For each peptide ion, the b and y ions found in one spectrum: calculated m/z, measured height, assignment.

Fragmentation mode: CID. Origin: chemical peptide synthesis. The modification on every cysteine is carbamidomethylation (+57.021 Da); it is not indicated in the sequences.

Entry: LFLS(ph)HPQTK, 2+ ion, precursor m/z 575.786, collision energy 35
248.16 ; intensité 7 [y2]
261.16 ; intensité 38 [b2]
305.67 ; intensité 5 [y5 2+]
374.24 ; intensité 12 [b3]
376.22 ; intensité 6 [y3]
388.18 ; intensité 27 [b6 2+]
389.17 ; intensité 7 [y6 2+]
445.71 ; intensité 22 [y7 2+]
452.21 ; intensité 3 [b7 2+]
473.27 ; intensité 100 [y4]
502.73 ; intensité 8 [b8 2+]
519.24 ; intensité 79 [y8 2+]
541.24 ; intensité 16 [b4]
610.33 ; intensité 20 [y5]
678.30 ; intensité 20 [b5]
775.35 ; intensité 7 [b6]
777.33 ; intensité 25 [y6]
890.41 ; intensité 20 [y7]
903.41 ; intensité 5 [b7]
1004.46 ; intensité 9 [b8]
1037.48 ; intensité 1 [y8]

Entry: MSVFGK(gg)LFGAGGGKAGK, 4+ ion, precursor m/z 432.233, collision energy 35
219.08 ; intensité 6 [b2]
283.82 ; intensité 8 [y10 3+]
287.67 ; intensité 5 [y7 2+]
318.15 ; intensité 4 [b3]
321.52 ; intensité 5 [y11 3+]
323.19 ; intensité 6 [y8 2+]
351.70 ; intensité 45 [y9 2+]
382.69 ; intensité 3 [b6 2+]
402.23 ; intensité 8 [y12 3+]
421.24 ; intensité 19 [y13 3+]
425.23 ; intensité 43 [y10 2+]
439.23 ; intensité 2 [b7 2+]
465.22 ; intensité 6 [b4]
470.26 ; intensité 40 [y14 3+]
481.77 ; intensité 29 [y11 2+]
503.28 ; intensité 57 [y15 3+]
512.77 ; intensité 2 [b8 2+]
517.31 ; intensité 2 [y6]
532.29 ; intensité 100 [y16 3+]
574.33 ; intensité 6 [y7]
631.35 ; intensité 11 [y13 2+]
645.37 ; intensité 1 [y8]
702.39 ; intensité 2 [y9]
704.89 ; intensité 13 [y14 2+]
764.38 ; intensité 2 [b6]
877.46 ; intensité 1 [b7]

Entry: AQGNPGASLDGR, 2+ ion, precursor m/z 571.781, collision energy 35
200.10 ; intensité 12 [b2]
232.14 ; intensité 11 [y2]
257.12 ; intensité 3 [b3]
309.66 ; intensité 1 [y6 2+]
347.17 ; intensité 6 [y3]
371.17 ; intensité 24 [b4]
386.70 ; intensité 11 [y8 2+]
443.72 ; intensité 2 [y9 2+]
460.25 ; intensité 5 [y4]
468.22 ; intensité 1 [b5]
472.23 ; intensité 1 [y10 2+]
525.24 ; intensité 1 [b6]
536.26 ; intensité 3 [y11 2+]
547.28 ; intensité 22 [y5]
596.28 ; intensité 4 [b7]
618.32 ; intensité 5 [y6]
675.34 ; intensité 6 [y7]
683.31 ; intensité 1 [b8]
772.39 ; intensité 100 [y8]
796.39 ; intensité 2 [b9]
886.44 ; intensité 6 [y9]
911.42 ; intensité 12 [b10]
943.46 ; intensité 39 [y10]

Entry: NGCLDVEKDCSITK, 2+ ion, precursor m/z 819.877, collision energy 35
248.16 ; intensité 18 [y2]
332.10 ; intensité 2 [b3]
361.24 ; intensité 11 [y3]
426.22 ; intensité 3 [y7 2+]
445.19 ; intensité 3 [b4]
448.28 ; intensité 24 [y4]
458.71 ; intensité 1 [b8 2+]
490.74 ; intensité 9 [y8 2+]
516.23 ; intensité 2 [b9 2+]
540.27 ; intensité 3 [y9 2+]
560.21 ; intensité 3 [b5]
596.24 ; intensité 2 [b10 2+]
597.79 ; intensité 28 [y10 2+]
608.31 ; intensité 75 [y5]
639.76 ; intensité 2 [b11 2+]
654.33 ; intensité 24 [y11 2+]
659.28 ; intensité 2 [b6]
696.30 ; intensité 2 [b12 2+]
723.33 ; intensité 100 [y6]
734.34 ; intensité 3 [y12 2+]
746.82 ; intensité 14 [b13 2+]
762.86 ; intensité 82 [y13 2+]
788.32 ; intensité 6 [b7]
851.43 ; intensité 2 [y7]
916.42 ; intensité 43 [b8]
980.47 ; intensité 88 [y8]
1031.45 ; intensité 43 [b9]
1079.54 ; intensité 2 [y9]
1191.48 ; intensité 15 [b10]
1194.57 ; intensité 33 [y10]
1278.51 ; intensité 9 [b11]
1307.65 ; intensité 2 [y11]
1391.59 ; intensité 36 [b12]
1492.64 ; intensité 17 [b13]

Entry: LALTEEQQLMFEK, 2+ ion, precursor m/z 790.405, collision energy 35
276.16 ; intensité 11 [y2]
298.21 ; intensité 6 [b3]
399.26 ; intensité 10 [b4]
423.22 ; intensité 87 [y3]
526.76 ; intensité 3 [y8 2+]
528.30 ; intensité 11 [b5]
554.26 ; intensité 90 [y4]
591.28 ; intensité 2 [y9 2+]
641.80 ; intensité 17 [y10 2+]
657.35 ; intensité 16 [b6]
667.35 ; intensité 51 [y5]
698.34 ; intensité 100 [y11 2+]
733.86 ; intensité 9 [y12 2+]
795.41 ; intensité 9 [y6]
913.46 ; intensité 30 [b8]
923.47 ; intensité 45 [y7]
1026.55 ; intensité 81 [b9]
1052.51 ; intensité 84 [y8]
1157.59 ; intensité 85 [b10]
1181.55 ; intensité 64 [y9]
1282.60 ; intensité 80 [y10]
1304.66 ; intensité 24 [b11]
1395.68 ; intensité 10 [y11]
1433.70 ; intensité 29 [b12]

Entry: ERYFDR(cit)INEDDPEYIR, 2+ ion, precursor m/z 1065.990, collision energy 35
451.27 ; intensité 6 [y3]
677.36 ; intensité 100 [y5]
711.31 ; intensité 26 [b5]
792.39 ; intensité 20 [y6]
907.42 ; intensité 3 [y7]
981.48 ; intensité 1 [b7]
1001.47 ; intensité 16 [y15 2+]
1036.46 ; intensité 35 [y8]
1150.50 ; intensité 1 [y9]
1224.56 ; intensité 2 [b9]
1263.59 ; intensité 6 [y10]
1339.59 ; intensité 9 [b10]
1420.67 ; intensité 10 [y11]
1454.62 ; intensité 40 [b11]
1680.71 ; intensité 1 [b13]

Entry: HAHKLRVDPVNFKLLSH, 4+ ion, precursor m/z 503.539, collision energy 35
156.08 ; intensité 15 [y1]
209.10 ; intensité 23 [b2]
235.14 ; intensité 2 [y4 2+]
243.11 ; intensité 12 [y2]
299.19 ; intensité 3 [y5 2+]
319.85 ; intensité 3 [b8 3+]
346.16 ; intensité 1 [b3]
352.20 ; intensité 5 [b9 3+]
356.19 ; intensité 9 [y3]
372.72 ; intensité 7 [y6 2+]
385.22 ; intensité 7 [b10 3+]
390.55 ; intensité 2 [y10 3+]
421.76 ; intensité 1 [b7 2+]
423.24 ; intensité 15 [b11 3+]
429.75 ; intensité 6 [y7 2+]
469.28 ; intensité 40 [y4]
472.26 ; intensité 8 [b12 3+]
474.26 ; intensité 4 [b4]
475.61 ; intensité 10 [y12 3+]
479.27 ; intensité 3 [b8 2+]
479.28 ; intensité 100 [y8 2+]
513.30 ; intensité 2 [y13 3+]
514.96 ; intensité 4 [b13 3+]
527.81 ; intensité 39 [y9 2+]
552.65 ; intensité 9 [b14 3+]
556.00 ; intensité 9 [y14 3+]
577.33 ; intensité 32 [b10 2+]
585.32 ; intensité 5 [y10 2+]
587.34 ; intensité 3 [b5]
590.35 ; intensité 13 [b15 3+]
597.37 ; intensité 13 [y5]
601.68 ; intensité 83 [y15 3+]
625.36 ; intensité 47 [y16 3+]
634.35 ; intensité 33 [b11 2+]
634.85 ; intensité 33 [y11 2+]
707.89 ; intensité 33 [b12 2+]
712.90 ; intensité 1 [y12 2+]
744.44 ; intensité 6 [y6]
769.45 ; intensité 4 [y13 2+]
771.94 ; intensité 10 [b13 2+]
828.48 ; intensité 2 [b14 2+]
833.49 ; intensité 8 [y14 2+]
842.51 ; intensité 2 [b7]
858.48 ; intensité 10 [y7]
957.54 ; intensité 5 [b8]
1054.59 ; intensité 6 [b9]

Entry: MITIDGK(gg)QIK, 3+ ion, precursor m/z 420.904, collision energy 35
147.11 ; intensité 4 [y1]
245.13 ; intensité 13 [b2]
260.20 ; intensité 3 [y2]
344.21 ; intensité 14 [y5 2+]
346.18 ; intensité 4 [b3]
388.26 ; intensité 7 [y3]
401.72 ; intensité 71 [y6 2+]
458.27 ; intensité 5 [y7 2+]
459.26 ; intensité 6 [b4]
501.26 ; intensité 5 [b8 2+]
508.79 ; intensité 100 [y8 2+]
557.80 ; intensité 6 [b9 2+]
565.33 ; intensité 40 [y9 2+]
574.29 ; intensité 23 [b5]
630.39 ; intensité 1 [y4]
631.31 ; intensité 1 [b6]
687.41 ; intensité 2 [y5]
802.44 ; intensité 7 [y6]

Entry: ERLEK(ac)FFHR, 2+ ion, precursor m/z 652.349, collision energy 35
286.15 ; intensité 6 [b2]
312.18 ; intensité 5 [y2]
399.24 ; intensité 5 [b3]
423.23 ; intensité 1 [b6 2+]
459.25 ; intensité 8 [y3]
496.76 ; intensité 2 [b7 2+]
509.78 ; intensité 7 [y7 2+]
528.28 ; intensité 21 [b4]
565.29 ; intensité 11 [b8 2+]
587.83 ; intensité 100 [y8 2+]
606.31 ; intensité 10 [y4]
698.38 ; intensité 3 [b5]
776.42 ; intensité 26 [y5]
845.45 ; intensité 5 [b6]
905.46 ; intensité 8 [y6]
992.52 ; intensité 13 [b7]
1018.55 ; intensité 18 [y7]
1129.58 ; intensité 39 [b8]
1174.65 ; intensité 2 [y8]